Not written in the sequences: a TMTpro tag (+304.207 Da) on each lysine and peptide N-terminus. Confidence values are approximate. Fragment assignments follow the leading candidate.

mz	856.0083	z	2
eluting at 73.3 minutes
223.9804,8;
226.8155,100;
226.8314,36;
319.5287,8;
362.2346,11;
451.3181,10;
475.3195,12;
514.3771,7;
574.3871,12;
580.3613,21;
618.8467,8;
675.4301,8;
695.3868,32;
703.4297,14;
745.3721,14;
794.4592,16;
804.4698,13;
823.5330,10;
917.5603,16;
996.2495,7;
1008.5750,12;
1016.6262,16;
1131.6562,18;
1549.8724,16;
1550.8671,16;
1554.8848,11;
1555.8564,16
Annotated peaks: 451.3181 y1 | 580.3613 y2 | 695.3868 y3 | 794.4592 y4 | 618.8467 y8++ | 362.2346 b1 | 475.3195 b2 | 574.3871 b3 | 703.4297 b4 | 804.4698 b5 | 917.5603 b6 | 1016.6262 b7 | 1131.6562 b8 | 675.4301 a4
Assignment: GIVETLVN[Deamidated]EK
Match probability: 0.99
Mods: deamidation on N8 | Monoisotopic mass: 1710.0060 Da | Error: -2.3 ppm | Backbone bonds with an ion: 9 of 9 | Protein: DNA gyrase subunit B (gyrB, Q6MRR8) | Location: 351-360 | Residues the ladder does not order: none

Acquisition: Peptides were generated by digestion with trypsin. The peptides were measured on Orbitrap Fusion Lumos.